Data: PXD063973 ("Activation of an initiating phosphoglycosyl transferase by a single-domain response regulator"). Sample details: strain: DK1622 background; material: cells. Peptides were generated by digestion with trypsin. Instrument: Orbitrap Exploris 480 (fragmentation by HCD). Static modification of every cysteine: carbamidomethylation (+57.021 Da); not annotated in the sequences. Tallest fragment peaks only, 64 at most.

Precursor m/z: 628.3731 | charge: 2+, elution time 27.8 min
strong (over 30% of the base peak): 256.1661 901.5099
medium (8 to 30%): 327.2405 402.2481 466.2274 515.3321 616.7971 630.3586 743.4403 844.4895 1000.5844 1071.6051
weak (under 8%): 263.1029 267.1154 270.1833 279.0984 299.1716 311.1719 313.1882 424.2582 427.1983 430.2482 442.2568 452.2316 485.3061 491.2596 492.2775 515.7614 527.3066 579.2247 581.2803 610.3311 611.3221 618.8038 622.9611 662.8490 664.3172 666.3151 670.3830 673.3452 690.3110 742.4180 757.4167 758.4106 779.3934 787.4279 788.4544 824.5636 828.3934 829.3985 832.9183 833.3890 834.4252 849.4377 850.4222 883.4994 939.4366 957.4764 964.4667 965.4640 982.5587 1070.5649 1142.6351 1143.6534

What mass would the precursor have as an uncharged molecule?
1254.732 Da, the result of (m/z minus 1.00728) times 2.

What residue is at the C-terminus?
That is arginine (R).

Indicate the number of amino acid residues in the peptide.
Number of residues: 13.

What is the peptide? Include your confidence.
LAAVGTIDLGAVR [0.99]

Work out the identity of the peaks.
{"b(3)": 256.1661, "AAVG internal": 299.1716, "y(4)": 402.2481, "y(9)-18(2+)": 442.2568, "y(10)-17(2+)": 492.2775, "y(5)": 515.3321, "y(11)-18(2+)": 527.3066, "y(6)": 630.3586, "y(7)": 743.4403, "y(8)": 844.4895, "y(9)-18": 883.4994, "y(9)": 901.5099, "b(11)": 982.5587, "y(10)": 1000.5844, "y(11)": 1071.6051}

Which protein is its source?
DUF3108 domain-containing protein (MXAN_2637, Q1D917), residues 262 to 274.

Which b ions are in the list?
b3 and b11.